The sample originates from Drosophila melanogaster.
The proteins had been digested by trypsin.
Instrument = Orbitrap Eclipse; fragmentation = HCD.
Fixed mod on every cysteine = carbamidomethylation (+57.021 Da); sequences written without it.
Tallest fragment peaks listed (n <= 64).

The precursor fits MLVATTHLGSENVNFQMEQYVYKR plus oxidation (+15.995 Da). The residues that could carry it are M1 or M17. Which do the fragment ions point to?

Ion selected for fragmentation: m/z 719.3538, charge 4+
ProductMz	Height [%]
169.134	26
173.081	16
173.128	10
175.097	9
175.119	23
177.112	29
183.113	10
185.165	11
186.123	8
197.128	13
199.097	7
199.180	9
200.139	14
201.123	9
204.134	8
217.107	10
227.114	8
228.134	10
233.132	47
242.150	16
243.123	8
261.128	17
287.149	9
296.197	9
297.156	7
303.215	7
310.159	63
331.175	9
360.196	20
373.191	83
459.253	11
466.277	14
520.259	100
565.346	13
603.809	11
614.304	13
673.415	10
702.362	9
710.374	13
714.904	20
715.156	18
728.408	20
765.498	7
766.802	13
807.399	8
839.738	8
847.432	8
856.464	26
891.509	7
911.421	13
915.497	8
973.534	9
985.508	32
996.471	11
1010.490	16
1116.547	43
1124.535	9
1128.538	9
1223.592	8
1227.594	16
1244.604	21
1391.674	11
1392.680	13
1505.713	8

M1 carries the modification: M[Oxidation]LVATTHLGSENVNFQMEQYVYKR. ion(s): b3 at 360.196, y8 at 1116.547 and y9 at 1244.604 | fits: M1 | does not fit: M17.

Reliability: secure, 99%
Matched peaks: 233.132 [a2] | 1116.547 [y8] | 985.508 [y7] | 856.464 [y6] | 175.119 [y1] | 1244.604 [y9] | 728.408 [y5] | 360.196 [b3] | 261.128 [b2] | 1227.594 [y9-17] | 466.277 [y3] | 614.304 [y9-17^2] | 197.128 [b2-64] | 565.346 [y4] | 1392.680 [y10 13C] | 996.471 [y16^2] | 1391.674 [y10] | 296.197 [b3-64] | 1505.713 [y11] | 303.215 [y2]